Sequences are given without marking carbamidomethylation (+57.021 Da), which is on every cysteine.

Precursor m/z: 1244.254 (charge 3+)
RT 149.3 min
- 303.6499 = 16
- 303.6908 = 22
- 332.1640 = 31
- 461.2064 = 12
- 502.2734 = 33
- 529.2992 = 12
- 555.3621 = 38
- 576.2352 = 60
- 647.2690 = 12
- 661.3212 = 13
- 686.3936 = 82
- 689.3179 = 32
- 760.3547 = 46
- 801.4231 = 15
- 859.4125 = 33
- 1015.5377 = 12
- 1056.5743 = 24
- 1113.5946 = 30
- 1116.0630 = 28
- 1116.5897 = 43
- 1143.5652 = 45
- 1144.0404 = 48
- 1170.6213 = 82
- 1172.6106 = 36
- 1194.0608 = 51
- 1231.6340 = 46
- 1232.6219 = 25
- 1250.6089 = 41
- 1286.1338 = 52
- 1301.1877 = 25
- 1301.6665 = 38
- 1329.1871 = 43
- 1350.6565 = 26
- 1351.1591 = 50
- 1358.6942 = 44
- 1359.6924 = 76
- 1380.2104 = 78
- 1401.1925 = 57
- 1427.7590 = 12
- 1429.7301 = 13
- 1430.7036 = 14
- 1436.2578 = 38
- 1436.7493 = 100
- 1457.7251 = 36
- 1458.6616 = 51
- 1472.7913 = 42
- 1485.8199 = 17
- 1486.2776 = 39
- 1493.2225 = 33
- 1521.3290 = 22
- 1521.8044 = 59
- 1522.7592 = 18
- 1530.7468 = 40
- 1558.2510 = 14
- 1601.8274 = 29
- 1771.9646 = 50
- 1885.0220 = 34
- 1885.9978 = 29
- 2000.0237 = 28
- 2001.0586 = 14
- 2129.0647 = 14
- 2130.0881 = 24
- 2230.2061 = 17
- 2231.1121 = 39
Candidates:
#1 AAEESEEALTEALTGADMVFITAGMGGGSGTGAAPVIAR with a sodium ion in place of a proton (+21.982 Da) (unlocalised) | about even, 40%
Fragment annotation:
555.3621  y5
1056.5743  y12
1113.5946  y13
1143.5652  y25^2+
1170.6213  y14
1194.0608  y26^2+
1250.6089  y27^2+
1286.1338  y28^2+
1301.6665  y15
1350.6565  y29^2+
1351.1591  y29^2+ 13C
1358.6942  y16
1401.1925  y30^2+
1429.7301  y17
1457.7251  y31^2+
1493.2225  y32^2+
1530.7468  y18

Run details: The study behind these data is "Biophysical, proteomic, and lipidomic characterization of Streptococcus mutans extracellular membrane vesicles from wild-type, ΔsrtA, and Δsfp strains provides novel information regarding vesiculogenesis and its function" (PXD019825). Species: Streptococcus mutans serotype C. Recorded for this sample: material: cytoplasmic membrane; medium: Terleckyj defined medium; genotype: wild type. Digestion was done with trypsin. The instrument used was Q Exactive HF.